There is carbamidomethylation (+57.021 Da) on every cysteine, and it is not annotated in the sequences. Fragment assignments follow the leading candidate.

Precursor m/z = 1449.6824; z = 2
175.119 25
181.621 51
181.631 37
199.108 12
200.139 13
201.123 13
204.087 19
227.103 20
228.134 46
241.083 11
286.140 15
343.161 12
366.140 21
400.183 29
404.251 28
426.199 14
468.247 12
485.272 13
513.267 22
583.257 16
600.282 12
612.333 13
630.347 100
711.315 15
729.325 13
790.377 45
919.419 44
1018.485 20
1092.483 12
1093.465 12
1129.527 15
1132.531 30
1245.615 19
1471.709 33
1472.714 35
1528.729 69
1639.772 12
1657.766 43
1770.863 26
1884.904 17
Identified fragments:
y4: 404.251
y6 +PE: 630.347
y7 +C: 790.377
y8 +E: 919.419
y9 +V: 1018.485
y10 +N: 1132.531
y11 +L: 1245.615
y13 +PE: 1471.709
y14 +G: 1528.729
y15 +E: 1657.766
y16 +I: 1770.863
y17 +N: 1884.904
b3 +GDI: 286.140
b4 +N: 400.183
b5 +I: 513.267
y6-H2O: 612.333
y15-H2O: 1639.772
a5: 485.272
internal-PE-CO: 199.108
internal-IN-CO: 200.139
internal-SL: 201.123
internal-PE: 227.103
internal-IN: 228.134
internal-DIN: 343.161
y13 M+1: 1472.714
Suggested sequence: GDINIEGPSMNIEGPELNVECPEGSLK
Reliability: very high, 99%
Modifications: only the fixed ones | Elemental formula: C121H196N32O46S2 | Share of listed intensity explained: 72% | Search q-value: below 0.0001 | Precursor neutral mass: 2897.350 Da | Order not fixed by the main ion series: G1-I3, E6-M10, P15-E16, P22-E23, G24-K27

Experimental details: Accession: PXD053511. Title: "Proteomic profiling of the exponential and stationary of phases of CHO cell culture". The sample was prepared from Cricetulus griseus. Cleaved with trypsin. Acquisition details: instrument Orbitrap Eclipse, fragmentation HCD.